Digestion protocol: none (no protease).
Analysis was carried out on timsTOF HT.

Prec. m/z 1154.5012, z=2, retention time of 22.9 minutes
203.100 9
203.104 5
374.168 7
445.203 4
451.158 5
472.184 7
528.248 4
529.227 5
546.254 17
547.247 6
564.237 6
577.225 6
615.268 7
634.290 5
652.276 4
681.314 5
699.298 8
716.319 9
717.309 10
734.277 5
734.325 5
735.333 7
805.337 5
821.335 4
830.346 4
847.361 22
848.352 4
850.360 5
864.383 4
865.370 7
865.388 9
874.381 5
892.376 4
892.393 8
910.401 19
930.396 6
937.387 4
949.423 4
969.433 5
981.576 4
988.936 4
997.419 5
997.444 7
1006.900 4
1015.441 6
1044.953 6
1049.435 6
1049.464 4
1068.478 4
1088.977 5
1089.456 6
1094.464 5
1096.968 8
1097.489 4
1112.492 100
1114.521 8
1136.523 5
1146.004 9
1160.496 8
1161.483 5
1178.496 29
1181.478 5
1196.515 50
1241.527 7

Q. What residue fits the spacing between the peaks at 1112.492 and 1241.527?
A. The gap equals 129.035 and corresponds to glutamate (E), which has a residue mass of 129.043.

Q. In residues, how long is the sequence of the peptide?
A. It contains 22 residues.

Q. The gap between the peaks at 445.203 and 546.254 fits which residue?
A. The gap equals 101.051 and corresponds to threonine (T), which has a residue mass of 101.048.

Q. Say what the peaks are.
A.
m/z 203.104: y2
m/z 374.168: b4
m/z 445.203: b5
m/z 528.248: b6-H2O
m/z 529.227: b6-NH3
m/z 546.254: b6
m/z 564.237: y5
m/z 615.268: b7-H2O
m/z 716.319: b8-H2O
m/z 717.309: b8-NH3
m/z 734.325: b8
m/z 821.335: y7
m/z 847.361: b9-H2O
m/z 848.352: b9-NH3
m/z 865.370: b9
m/z 997.419: y9-H2O
m/z 1015.441: y9
m/z 1049.464: b11-H2O
m/z 1094.464: y10-H2O
m/z 1112.492: y10
m/z 1146.004: parent-NH3(2+)
m/z 1178.496: b12-H2O
m/z 1196.515: b12
m/z 1241.527: y11

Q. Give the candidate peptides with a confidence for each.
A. STANATSTMTTEPPPEQMTESP
ID confidence: 0.99

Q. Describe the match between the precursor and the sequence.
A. Theoretical m/z 1154.5014; mass error -0.2 ppm.

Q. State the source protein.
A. Tumor protein D52 (Tpd52, Q62393), residues 203 to 224.

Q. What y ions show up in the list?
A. y2, y5, y7, y9, y10 and y11.